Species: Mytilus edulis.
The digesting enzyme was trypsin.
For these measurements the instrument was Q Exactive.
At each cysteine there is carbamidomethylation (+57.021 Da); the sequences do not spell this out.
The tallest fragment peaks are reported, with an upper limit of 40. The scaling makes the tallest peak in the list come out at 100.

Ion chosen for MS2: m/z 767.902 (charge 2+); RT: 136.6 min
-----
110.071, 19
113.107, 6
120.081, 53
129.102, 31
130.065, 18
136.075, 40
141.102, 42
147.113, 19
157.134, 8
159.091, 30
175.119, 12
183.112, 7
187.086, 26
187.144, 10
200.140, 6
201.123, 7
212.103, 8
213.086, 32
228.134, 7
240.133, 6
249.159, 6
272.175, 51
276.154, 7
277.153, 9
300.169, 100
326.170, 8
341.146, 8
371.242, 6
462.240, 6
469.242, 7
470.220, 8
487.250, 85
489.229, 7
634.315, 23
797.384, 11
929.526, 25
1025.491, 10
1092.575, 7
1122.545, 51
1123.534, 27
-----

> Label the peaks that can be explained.
147.11 y1 +K, 276.15 y2 +E, 487.25 y4 +PN, 634.32 y5 +F, 797.38 y6 +Y, 1025.49 y8 +DI, 1122.55 y9 +P, 300.17 b2 +LW, 129.10 y1-H2O, 469.24 y4-H2O, 470.22 y4-NH3, 272.18 a2, 212.10 int(PN), 213.09 int(PD), 249.16 int(IY-CO), 277.15 int(IY), 326.17 int(LPD), 341.15 int(PNE), 489.23 int(PDIY), 120.08 F immonium, 136.08 Y immonium, 159.09 W immonium

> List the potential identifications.
LWLPDIYFPNEK 0.99

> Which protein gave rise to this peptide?
GLRA2 (MEDL_47707, A0A8S3TN32), residues 117 to 128.

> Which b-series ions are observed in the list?
b2.